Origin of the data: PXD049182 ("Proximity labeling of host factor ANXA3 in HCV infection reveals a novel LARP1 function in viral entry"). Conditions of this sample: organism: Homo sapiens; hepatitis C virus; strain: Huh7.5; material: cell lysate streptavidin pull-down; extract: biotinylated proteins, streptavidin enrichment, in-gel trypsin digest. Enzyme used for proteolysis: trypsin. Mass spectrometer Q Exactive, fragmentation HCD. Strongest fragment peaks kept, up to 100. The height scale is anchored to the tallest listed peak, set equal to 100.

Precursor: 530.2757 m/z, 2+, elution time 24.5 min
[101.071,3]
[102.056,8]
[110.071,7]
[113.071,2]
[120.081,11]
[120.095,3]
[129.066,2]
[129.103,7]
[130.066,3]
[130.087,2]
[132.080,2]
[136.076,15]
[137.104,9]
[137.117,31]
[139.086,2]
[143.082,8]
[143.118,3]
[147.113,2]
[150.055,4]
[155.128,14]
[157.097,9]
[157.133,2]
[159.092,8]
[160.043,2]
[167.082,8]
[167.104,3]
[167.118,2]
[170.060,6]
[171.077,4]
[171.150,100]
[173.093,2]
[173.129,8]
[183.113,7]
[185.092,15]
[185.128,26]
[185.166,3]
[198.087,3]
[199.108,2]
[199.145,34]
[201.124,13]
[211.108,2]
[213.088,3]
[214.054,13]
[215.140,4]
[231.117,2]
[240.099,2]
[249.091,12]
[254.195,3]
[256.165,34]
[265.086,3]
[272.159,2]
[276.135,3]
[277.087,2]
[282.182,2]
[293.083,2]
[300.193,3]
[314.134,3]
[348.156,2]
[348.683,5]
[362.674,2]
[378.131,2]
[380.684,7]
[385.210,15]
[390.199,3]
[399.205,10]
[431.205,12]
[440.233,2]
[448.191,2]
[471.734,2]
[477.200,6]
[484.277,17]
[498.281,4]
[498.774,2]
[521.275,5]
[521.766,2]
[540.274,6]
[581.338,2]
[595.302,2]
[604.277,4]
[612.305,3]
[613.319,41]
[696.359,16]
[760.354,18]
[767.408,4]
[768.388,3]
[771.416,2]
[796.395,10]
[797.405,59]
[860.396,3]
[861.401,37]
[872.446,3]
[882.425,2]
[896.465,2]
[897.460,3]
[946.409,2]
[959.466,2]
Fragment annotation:
* 185.128 = y1
* 256.165 = y2
* 385.210 = y3
* 484.277 = y4
* 613.319 = y5
* 760.354 = y6
* 380.684 = y6++
* 861.401 = y7
* 431.205 = y7++
* 199.145 = b2
* 300.193 = b3
* 167.118 = y1-H2O
* 696.359 = y6-CH4SO
* 348.683 = y6-CH4SO++
* 797.405 = y7-CH4SO
* 399.205 = y7-CH4SO++
* 471.734 = y8-H2O++
* 282.182 = b3-H2O
* 171.150 = a2
* 521.766 = precursor-NH3++
* 173.129 = internal VT-CO
* 183.113 = internal VT-H2O
* 201.124 = internal VT
* 249.091 = internal TM[+15.9949]
* 277.087 = internal M[+15.9949]E
* 378.131 = internal TM[+15.9949]E
* 477.200 = internal VTM[+15.9949]E
* 102.056 = imm E
Rank 1: VVTM[+15.9949]EVEAR[+10.0083]
Reliability: confident
Could also be: none close
Chemical formula: C37[13C]6H76N8[15N]4O16S | Calculated mass: 1058.5306 Da | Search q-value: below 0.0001 | From protein: Copine-1 (CPNE1, Q99829) | Observed mass: 1058.537 Da